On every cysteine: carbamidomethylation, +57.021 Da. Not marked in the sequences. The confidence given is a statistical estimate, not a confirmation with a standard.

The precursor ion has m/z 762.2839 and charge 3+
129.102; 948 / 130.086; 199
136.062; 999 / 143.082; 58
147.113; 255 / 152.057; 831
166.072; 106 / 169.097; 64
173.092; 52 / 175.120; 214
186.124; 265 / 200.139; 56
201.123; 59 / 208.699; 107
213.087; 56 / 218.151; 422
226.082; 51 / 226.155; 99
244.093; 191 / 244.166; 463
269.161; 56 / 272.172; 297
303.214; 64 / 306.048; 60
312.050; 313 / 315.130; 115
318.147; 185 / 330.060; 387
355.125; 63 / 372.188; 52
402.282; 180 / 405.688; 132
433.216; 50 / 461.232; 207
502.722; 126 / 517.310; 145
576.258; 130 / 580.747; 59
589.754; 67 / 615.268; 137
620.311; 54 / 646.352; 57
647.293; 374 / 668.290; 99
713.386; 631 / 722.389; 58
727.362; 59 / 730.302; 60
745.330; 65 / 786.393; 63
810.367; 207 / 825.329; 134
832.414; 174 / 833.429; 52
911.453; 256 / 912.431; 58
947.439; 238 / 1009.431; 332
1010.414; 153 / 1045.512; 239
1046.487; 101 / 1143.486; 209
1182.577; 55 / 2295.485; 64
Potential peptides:
1) KGT[Phospho]GDCS[Phospho]DEEVDGKADGADAK, 0.90
PTMs: phosphorylation on T3 and phosphorylation on S7
Formula: C82H135N25O45P2S
Monoisotopic mass: 2283.8240 Da
Explained intensity: 31%
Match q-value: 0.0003
Source protein: Myosin-9 (Myh9, Q8VDD5)
Species: Mus musculus
Neutral mass: 2283.830 Da
Order taken from the database: K1-G2, T3-V11, G13-K14, G17-D19
Fragment assignments:
mz,ion
129.102,y1-18
130.086,y1-17
147.113,y1
169.097,b2-17
186.124,b2
200.139,y2-18
201.123,y2-17
218.151,y2
244.093,int. ADG
269.161,b3-98
315.130,int. ADGA
372.188,int. DGKA
461.232,y5
576.258,y6
647.293,y7
832.414,y9
947.439,y10

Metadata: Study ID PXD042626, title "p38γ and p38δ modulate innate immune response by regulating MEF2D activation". The sample analysed here came from Mus musculus. Digestion of the proteins employed trypsin. MS used: Q Exactive HF.